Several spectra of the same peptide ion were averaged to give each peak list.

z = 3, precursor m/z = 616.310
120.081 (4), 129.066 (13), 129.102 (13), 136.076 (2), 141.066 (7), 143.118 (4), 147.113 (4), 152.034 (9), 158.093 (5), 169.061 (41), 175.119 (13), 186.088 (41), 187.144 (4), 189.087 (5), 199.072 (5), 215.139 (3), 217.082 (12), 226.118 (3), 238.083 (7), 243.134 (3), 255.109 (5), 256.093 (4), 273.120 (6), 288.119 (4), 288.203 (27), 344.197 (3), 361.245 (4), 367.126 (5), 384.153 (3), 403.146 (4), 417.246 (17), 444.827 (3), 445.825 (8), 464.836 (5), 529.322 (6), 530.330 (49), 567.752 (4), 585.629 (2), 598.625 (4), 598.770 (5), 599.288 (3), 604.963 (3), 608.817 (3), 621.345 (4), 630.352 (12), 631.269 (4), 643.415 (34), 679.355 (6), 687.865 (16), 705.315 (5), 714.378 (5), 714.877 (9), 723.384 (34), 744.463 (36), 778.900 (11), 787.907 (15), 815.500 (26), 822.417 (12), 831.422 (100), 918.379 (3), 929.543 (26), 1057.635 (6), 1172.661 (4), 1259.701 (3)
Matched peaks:
y1	175.119
y2	288.203
y3	417.246
y4	530.330
y5	643.415
y6	744.463
y7	815.500
y8	929.543
y9	1057.635
y9++	529.322
y10	1172.661
y11	1259.701
y11++	630.352
y12++	687.865
y13++	723.384
y14++	787.907
y15++	831.422
b2	186.088
b3	273.120
b9	918.379
y11-H2O++	621.345
y12-NH3++	679.355
y13-H2O++	714.378
y13-NH3++	714.877
y14-H2O++	778.900
y15-H2O++	822.417
b2-NH3	169.061
b3-H2O	255.109
b3-NH3	256.093
b4-H2O	384.153
a2	158.093
int(TI-CO)	187.144
int(SE-CO)	189.087
int(SE-H2O)	199.072
int(TI)	215.139
int(SE)	217.082
int(LE)	243.134
int(SEA)	288.119
int(SEAD)	403.146
Match: GQSEADSDKNATILELR
Probability correct: 99%
Calculated monoisotopic mass: 1845.9068 Da
Explained intensity: 83%
Order taken from the database: G1-Q2

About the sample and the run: Biological source: Homo sapiens. Fragmentation was done with HCD.